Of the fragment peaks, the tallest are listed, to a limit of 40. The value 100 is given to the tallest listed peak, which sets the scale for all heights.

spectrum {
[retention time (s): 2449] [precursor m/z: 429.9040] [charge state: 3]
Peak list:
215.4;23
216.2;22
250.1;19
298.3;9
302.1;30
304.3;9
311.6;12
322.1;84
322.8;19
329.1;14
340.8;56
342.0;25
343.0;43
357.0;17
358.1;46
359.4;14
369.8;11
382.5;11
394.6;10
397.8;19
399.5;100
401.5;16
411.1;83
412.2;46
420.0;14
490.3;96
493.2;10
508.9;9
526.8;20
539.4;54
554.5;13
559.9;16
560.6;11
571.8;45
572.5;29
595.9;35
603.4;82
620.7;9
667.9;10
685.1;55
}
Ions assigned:
y2: 304.3
y7^2: 394.6
y4: 490.3
b10^2: 493.2
b6: 572.5
y5: 603.4
Best candidate: SSLVNAILGEER
P(correct): 0.90
Modified residues: none
Molecular formula: C54H94N16O20
Precursor error: +5.5 ppm
Matched intensity: 19%
Protein match: GTPase Der (der, A0A2T5ILJ8)
Protein positions: 189-200
Measured neutral mass: 1286.690 Da

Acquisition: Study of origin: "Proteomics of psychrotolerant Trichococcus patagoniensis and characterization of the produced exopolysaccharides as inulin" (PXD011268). The sample was obtained from Trichococcus patagoniensis. Sample details: strain: DSM 18806T; material: cells; treatment: growth at 30 °C; extract: French press lysate, in-gel tryptic digest; fraction: gel slice b. Protein cleavage by trypsin. Which instrument and fragmentation? LTQ Orbitrap and CID. Fragment masses are of low resolution, good to about 0.5 m/z.